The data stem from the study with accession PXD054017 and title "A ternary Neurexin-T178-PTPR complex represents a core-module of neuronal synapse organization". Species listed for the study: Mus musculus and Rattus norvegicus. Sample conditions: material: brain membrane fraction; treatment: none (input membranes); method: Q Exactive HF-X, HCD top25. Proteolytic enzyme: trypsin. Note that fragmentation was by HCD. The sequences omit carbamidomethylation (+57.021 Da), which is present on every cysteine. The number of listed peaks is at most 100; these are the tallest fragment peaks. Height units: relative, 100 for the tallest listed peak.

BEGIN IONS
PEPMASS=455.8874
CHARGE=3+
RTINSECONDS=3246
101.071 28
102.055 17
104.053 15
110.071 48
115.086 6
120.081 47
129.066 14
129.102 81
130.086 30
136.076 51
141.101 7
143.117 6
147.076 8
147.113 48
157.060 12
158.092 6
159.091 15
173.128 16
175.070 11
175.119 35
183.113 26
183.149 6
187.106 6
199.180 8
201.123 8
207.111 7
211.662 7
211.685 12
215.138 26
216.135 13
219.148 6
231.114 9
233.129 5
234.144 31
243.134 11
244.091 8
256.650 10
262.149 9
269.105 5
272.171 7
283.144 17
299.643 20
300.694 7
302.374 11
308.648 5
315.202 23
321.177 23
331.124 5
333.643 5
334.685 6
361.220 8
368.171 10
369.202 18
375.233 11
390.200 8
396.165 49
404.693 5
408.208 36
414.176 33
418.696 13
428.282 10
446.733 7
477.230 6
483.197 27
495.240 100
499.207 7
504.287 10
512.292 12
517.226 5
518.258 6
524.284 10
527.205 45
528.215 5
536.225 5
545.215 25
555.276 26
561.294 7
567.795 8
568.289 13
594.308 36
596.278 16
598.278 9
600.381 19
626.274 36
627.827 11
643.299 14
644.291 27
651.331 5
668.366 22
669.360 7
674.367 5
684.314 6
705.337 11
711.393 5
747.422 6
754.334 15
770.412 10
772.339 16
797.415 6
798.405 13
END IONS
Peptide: EFHMVQVSSSSK
Match confidence: 99%
Molecular formula: C58H92N16O20S
Theoretical neutral mass: 1364.6395 Da
Peak identities: 101.071 = immonium Q, 102.055 = a_1, 104.053 = immonium M, 110.071 = immonium H, 120.081 = immonium F, 129.102 = y_1-H2O, 130.086 = y_1-NH3, 147.076 = SS-CO internal, 147.113 = y_1, 157.060 = SS-H2O internal, 175.070 = SS internal, 187.106 = VS internal, 216.135 = y_2-H2O, 231.114 = MV internal, 234.144 = y_2, 269.105 = HM internal, 321.177 = y_3, 368.171 = HMV internal, 390.200 = y_4-H2O, 396.165 = b_3-H2O, 408.208 = y_4, 414.176 = b_3, 477.230 = y_5-H2O, 495.240 = y_5, 517.226 = a_4, 527.205 = b_4-H2O, 528.215 = b_4-H2O iso1, 545.215 = b_4, 594.308 = y_6, 626.274 = b_5-H2O, 705.337 = y_7-NH3, 754.334 = b_6-H2O, 772.339 = b_6